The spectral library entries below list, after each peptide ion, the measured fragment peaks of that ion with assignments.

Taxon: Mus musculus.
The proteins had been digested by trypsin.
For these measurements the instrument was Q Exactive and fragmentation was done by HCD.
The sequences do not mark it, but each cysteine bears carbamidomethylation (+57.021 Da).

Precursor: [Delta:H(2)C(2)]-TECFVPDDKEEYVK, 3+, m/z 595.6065
128.070 10 b(1)
129.066 14
129.102 75 y(1)-H2O
130.086 46 y(1)-NH3
133.043 18 immonium C(cam)
136.075 29 immonium Y
147.112 49 y(1)
167.081 8
169.133 8
175.118 10
185.091 43 internal PD-CO
201.122 8
204.554 20
213.086 51 internal PD
217.096 8
219.148 21
226.118 9
229.118 90 a(2)
246.180 16 y(2)
257.112 69 b(2)
263.084 8
272.069 19 internal EC-H2O
280.111 90 internal CF-CO
282.107 10
290.079 13 internal EC
308.105 68 internal CF
311.170 11
326.134 36
328.111 18 internal PDD
373.117 10
379.179 9
389.146 14 a(3)
407.174 27 internal CFV
409.243 13 y(3)
417.143 85 b(3)
419.137 15 internal ECF-H2O
422.156 9 internal EEY
437.148 9 internal ECF
445.207 10
455.728 25 y(7)++
456.208 15 internal PDDK
473.202 35
536.216 12 a(4)
538.285 18 y(4)
561.768 100 y(9)++
564.210 21 b(4)
567.240 14
575.350 11
585.252 11 internal PDDKE
611.303 12 y(10)++
649.317 9 y(5)-H2O
655.855 8
667.328 32 y(5)
688.434 9
714.292 26 internal PDDKEE
795.423 17 y(6)
849.357 8
877.355 36
910.451 23 y(7)
948.429 9
976.423 41
1025.474 19 y(8)
1122.529 95 y(9)
1221.596 9 y(10)
Confidence: very likely, 90%